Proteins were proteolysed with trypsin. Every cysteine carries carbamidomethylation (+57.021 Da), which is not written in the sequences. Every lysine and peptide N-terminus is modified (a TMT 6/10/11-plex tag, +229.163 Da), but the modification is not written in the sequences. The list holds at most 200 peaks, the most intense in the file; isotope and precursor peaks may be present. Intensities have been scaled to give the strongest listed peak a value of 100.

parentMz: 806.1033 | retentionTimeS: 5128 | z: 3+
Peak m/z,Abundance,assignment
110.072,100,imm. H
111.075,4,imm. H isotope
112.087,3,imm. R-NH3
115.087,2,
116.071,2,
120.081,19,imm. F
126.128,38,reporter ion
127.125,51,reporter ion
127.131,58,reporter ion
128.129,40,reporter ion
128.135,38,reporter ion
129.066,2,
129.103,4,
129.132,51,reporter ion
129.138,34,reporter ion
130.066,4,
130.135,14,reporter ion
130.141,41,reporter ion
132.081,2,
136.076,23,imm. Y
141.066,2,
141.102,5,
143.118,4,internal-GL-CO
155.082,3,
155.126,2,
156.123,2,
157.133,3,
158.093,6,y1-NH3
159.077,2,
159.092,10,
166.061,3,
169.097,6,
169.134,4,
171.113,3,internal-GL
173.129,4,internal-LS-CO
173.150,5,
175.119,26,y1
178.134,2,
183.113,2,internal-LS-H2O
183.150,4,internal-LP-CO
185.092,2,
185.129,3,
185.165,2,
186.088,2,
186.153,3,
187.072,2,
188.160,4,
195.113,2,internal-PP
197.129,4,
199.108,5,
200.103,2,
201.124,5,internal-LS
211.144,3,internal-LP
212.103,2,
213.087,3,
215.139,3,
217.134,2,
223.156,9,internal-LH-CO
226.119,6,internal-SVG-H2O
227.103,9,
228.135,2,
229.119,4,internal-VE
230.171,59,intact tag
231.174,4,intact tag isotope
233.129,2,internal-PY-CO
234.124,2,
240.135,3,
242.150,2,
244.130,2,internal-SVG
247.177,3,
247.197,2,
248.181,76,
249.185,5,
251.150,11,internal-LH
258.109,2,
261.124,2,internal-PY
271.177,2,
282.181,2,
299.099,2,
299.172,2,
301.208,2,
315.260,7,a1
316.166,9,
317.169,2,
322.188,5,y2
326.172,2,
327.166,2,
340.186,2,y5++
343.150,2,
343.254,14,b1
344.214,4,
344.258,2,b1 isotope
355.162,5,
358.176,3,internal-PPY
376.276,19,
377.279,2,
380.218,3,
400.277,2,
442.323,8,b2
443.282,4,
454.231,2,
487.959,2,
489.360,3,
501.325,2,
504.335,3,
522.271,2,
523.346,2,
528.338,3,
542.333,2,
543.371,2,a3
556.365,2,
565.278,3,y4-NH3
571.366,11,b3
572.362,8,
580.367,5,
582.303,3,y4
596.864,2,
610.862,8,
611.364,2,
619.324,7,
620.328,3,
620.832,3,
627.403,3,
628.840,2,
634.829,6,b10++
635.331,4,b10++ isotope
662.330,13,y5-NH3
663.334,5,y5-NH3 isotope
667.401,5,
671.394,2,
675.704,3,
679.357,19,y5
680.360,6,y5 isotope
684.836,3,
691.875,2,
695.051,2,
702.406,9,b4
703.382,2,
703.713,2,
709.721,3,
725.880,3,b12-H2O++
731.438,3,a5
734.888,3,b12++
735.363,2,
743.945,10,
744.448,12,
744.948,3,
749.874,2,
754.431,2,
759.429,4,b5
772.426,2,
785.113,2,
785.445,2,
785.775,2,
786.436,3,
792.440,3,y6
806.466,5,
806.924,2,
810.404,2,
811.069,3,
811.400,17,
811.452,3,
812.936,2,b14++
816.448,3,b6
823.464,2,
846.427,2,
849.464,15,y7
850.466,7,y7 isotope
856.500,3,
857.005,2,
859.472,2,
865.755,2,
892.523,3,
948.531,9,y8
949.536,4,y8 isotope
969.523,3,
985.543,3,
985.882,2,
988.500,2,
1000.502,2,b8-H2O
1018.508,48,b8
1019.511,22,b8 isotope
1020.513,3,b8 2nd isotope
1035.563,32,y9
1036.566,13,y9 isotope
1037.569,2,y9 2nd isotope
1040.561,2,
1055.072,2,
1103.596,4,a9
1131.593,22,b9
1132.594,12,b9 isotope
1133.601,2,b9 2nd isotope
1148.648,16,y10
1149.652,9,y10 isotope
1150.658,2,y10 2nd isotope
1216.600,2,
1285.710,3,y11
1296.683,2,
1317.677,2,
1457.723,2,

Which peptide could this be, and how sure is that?
LVEMGGSDLHLSVGLPPYFR
Confidence in the match: 0.99
Other possibilities: none close

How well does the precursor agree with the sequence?
By calculation the m/z is 806.1014, which means an error of +2.4 ppm.